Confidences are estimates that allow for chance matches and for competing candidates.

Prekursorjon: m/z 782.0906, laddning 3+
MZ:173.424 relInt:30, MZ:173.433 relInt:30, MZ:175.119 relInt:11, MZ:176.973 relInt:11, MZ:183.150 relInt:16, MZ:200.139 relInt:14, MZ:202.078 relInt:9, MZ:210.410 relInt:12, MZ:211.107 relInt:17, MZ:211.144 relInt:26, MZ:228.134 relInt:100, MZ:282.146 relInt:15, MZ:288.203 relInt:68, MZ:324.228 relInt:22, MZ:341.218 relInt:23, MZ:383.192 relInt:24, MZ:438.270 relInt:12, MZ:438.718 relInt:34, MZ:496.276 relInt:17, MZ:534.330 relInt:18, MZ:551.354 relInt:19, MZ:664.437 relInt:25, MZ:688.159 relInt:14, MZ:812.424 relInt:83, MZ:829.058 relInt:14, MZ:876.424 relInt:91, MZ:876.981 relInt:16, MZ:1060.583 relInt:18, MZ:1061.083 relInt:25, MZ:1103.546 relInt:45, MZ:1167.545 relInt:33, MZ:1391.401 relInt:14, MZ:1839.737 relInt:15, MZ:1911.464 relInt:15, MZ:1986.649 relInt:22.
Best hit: LNLPLLPTTTIGSFPQTM[Oxidation]DLR, highly likely
Modified residues: oxidation on M18; Mass error: -0.4 ppm; Intensity explained: 69%; Bonds covered: 9 of 20; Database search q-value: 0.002; Residues the ladder does not order: L1-N2, P7-I11, G12-F14, P15-D19
Ions assigned:
MZ:173.424 relInt:30 ann:none, MZ:173.433 relInt:30 ann:none, MZ:175.119 relInt:11 ann:y1, MZ:176.973 relInt:11 ann:none, MZ:183.150 relInt:16 ann:LP-CO internal, MZ:200.139 relInt:14 ann:a2, MZ:202.078 relInt:9 ann:none, MZ:210.410 relInt:12 ann:none, MZ:211.107 relInt:17 ann:b2-NH3, MZ:211.144 relInt:26 ann:LP internal, MZ:228.134 relInt:100 ann:b2, MZ:282.146 relInt:15 ann:none, MZ:288.203 relInt:68 ann:y2, MZ:324.228 relInt:22 ann:LPL internal, MZ:341.218 relInt:23 ann:b3, MZ:383.192 relInt:24 ann:none, MZ:438.270 relInt:12 ann:b4, MZ:438.718 relInt:34 ann:y7++, MZ:496.276 relInt:17 ann:none, MZ:534.330 relInt:18 ann:b5-NH3, MZ:551.354 relInt:19 ann:b5, MZ:664.437 relInt:25 ann:b6, MZ:688.159 relInt:14 ann:none, MZ:812.424 relInt:83 ann:y7-CH4SO, MZ:829.058 relInt:14 ann:none, MZ:876.424 relInt:91 ann:y7, MZ:876.981 relInt:16 ann:none, MZ:1060.583 relInt:18 ann:none, MZ:1061.083 relInt:25 ann:none, MZ:1103.546 relInt:45 ann:y10-CH4SO, MZ:1167.545 relInt:33 ann:y10, MZ:1391.401 relInt:14 ann:none, MZ:1839.737 relInt:15 ann:none, MZ:1911.464 relInt:15 ann:none, MZ:1986.649 relInt:22 ann:none.

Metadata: Protein digestion was performed with trypsin. Fragmentation: HCD; instrument: Orbitrap Fusion.